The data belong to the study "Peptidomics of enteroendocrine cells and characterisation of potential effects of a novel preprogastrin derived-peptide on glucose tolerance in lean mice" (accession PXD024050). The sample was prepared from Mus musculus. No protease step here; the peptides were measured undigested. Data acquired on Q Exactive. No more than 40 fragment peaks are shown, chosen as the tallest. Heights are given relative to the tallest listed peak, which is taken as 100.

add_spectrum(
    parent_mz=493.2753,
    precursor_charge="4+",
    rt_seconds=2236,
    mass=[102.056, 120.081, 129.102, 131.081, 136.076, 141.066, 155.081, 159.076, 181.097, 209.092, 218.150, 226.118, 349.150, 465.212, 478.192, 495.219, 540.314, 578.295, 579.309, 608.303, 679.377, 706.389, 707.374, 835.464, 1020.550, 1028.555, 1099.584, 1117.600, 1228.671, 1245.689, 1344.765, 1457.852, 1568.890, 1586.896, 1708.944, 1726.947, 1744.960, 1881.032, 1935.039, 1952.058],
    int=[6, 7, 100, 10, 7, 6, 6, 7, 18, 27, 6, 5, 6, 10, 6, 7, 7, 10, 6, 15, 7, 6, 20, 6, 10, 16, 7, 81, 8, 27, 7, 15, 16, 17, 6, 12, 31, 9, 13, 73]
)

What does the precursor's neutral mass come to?
Mass (neutral) 1969.072 Da, computed as (m/z − 1.00728) × 4.

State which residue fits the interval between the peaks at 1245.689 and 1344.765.
The gap comes to 99.076. The residue that fits is valine (V), residue mass 99.068.

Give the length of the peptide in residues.
19 amino acid residues.

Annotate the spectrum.
imm(E) at 102.056 | GT-28 internal at 131.081 | GT-18 internal at 141.066 | PG internal at 155.081 | GT internal at 159.076 | b2-17 at 209.092 | y2 at 218.150 | b2 at 226.118 | y4 at 465.212 | b5-18 at 495.219 | PGASVK internal at 540.314 | y5 at 578.295 | b6-18 at 608.303 | y6 at 706.389 | b7-18 at 707.374 | b8-18 at 835.464 | y10 at 1020.550 | y11-18 at 1099.584 | y11 at 1117.600 | y12-17 at 1228.671 | y12 at 1245.689 | y13 at 1344.765 | y14 at 1457.852 | y15-18 at 1568.890 | y15 at 1586.896 | y17-18 at 1726.947 | y17 at 1744.960 | b18 at 1881.032

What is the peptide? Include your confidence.
1. QPGTELVKPGASVKLSC[Carbamidomethyl]KA: 98%

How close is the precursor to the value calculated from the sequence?
The deviation from the calculated m/z of 493.2739 is +2.8 ppm.